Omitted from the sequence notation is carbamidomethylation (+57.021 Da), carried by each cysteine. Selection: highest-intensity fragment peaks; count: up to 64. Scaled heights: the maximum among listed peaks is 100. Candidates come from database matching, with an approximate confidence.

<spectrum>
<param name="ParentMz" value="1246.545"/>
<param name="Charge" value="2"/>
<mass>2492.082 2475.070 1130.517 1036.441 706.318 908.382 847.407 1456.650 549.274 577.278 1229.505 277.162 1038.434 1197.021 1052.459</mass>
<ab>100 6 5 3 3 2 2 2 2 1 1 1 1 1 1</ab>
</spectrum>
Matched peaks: {"y_7": 847.407, "y_10": 1130.517, "y_13": 1456.650, "b_4": 577.278, "b_5": 706.318, "b_7": 908.382, "b_8": 1036.441, "precursor": 2492.082}
Possible sequences:
1) YLNWESDQPDNPGEENCGVIR - good
Molecular formula: C105H154N30O39S; Intensity explained: 90%; Bonds covered: 6 of 20; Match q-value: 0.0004; Protein: C-type mannose receptor 2 (Mrc2, Q64449); Protein positions: 318-338; Organism: Mus musculus

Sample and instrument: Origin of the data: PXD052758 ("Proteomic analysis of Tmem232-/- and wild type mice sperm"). The sample was sourced from Mus musculus. Experimental condition: material: sperm from caudal epididymis; time: 8 weeks old; multiplexed genotypes: Tmem232 knockout and wild type. Digestion protease: trypsin. Note that the instrument was timsTOF Pro. Fragment m/z values are singly charged equivalents where a charge could be assigned, and as recorded otherwise.